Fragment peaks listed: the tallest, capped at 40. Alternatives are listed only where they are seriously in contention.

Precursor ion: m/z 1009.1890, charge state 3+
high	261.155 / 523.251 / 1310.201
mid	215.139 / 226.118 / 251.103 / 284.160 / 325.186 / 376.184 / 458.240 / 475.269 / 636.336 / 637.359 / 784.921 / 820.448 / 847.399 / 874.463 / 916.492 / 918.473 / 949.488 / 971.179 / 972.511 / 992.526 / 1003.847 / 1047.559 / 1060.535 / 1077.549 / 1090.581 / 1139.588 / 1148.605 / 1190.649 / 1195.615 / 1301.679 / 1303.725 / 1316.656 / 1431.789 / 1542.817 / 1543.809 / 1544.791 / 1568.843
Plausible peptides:
1) DYKPNLDLLEQQHQLIQEALIFDNK, almost certain, 99%
Modified residues: none | Molecular formula: C136H213N35O43 | Mass error: -3.5 ppm | Bonds covered: 14 of 24 | Source protein: Alpha-actinin-4 (ACTN4, O43707) | Position in protein: 699-723 | Species: Homo sapiens
Peaks accounted for:
- 1310.201: y22++
- 523.251: y4
- 261.155: y2
- 916.492: y23+++
- 1195.615: b20++
- 1077.549: y9
- 1190.649: y10
- 251.103: a2
- 1303.725: y11
- 1139.588: y19-NH3++
- 636.336: y5
- 1431.789: y12
- 1301.679: y22-NH3++
- 376.184: y3
- 918.473: b15++
- 1090.581: y18++
- 1060.535: y9-NH3
- 949.488: y8
- 784.921: y13++
- 820.448: y7
- 1568.843: y13
- 325.186: PNL internal

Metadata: Sample source (organism): Homo sapiens. Conditions of this sample: material: lung tissue; clinical group: adjacent non-malignant lung tissue; method: nanoLC-MS/MS, Q Exactive Plus, data-dependent, label-free. Spectra were acquired by HCD fragmentation.